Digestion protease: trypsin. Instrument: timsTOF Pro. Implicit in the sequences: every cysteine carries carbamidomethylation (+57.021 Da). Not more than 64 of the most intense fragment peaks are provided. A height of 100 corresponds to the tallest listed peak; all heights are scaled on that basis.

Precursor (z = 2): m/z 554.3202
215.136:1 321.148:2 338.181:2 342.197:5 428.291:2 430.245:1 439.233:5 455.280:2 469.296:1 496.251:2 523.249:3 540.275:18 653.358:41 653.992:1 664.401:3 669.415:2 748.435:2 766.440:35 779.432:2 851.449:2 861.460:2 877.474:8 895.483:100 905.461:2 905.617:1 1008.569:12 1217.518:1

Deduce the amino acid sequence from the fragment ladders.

The neutral mass of the precursor (m/z 554.3202, 2+) is 1106.626 Da.

y-ion ladder, read starting at the C-terminus, from H2O plus a proton (19.018):
y2 338.181: +319.163 = perhaps R + Y (order unknown)
y3 439.233: +101.052 = T
y4 540.275: +101.042 = T
y5 653.358: +113.083 = L/I
y6 766.440: +113.082 = L/I
y7 895.483: +129.043 = E
y8 1008.569: +113.086 = L/I
From the last y ion to the whole peptide (MH+): 99.06 = V

Reading the b ions from the N-terminus, with a proton (1.007) as the start:
b? 342.197: +341.190 = an open gap
b? 455.280: +113.083 = L/I
b? 669.415: +214.135 = perhaps L/I + T (order unknown)
Last b ion to MH+ minus water: 420.21 = an open gap

Result: VLELLTT{319.163}, incomplete where a mass is shown. I and L are not distinguished.

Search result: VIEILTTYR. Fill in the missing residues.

319.163 = YR (calculated 319.164)
Peptide mass: 1106.634 Da (calculated).

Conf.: 0.99
Ions assigned: [(895.483, "y7"), (653.358, "y5"), (766.440, "y6"), (540.275, "y4"), (1008.569, "y8"), (877.474, "y7-H2O"), (342.197, "b3"), (439.233, "y3"), (523.249, "y4-NH3"), (748.435, "y6-H2O"), (455.280, "b4"), (338.181, "y2"), (669.415, "b6"), (469.296, "internal-IEIL"), (215.136, "internal-LT")]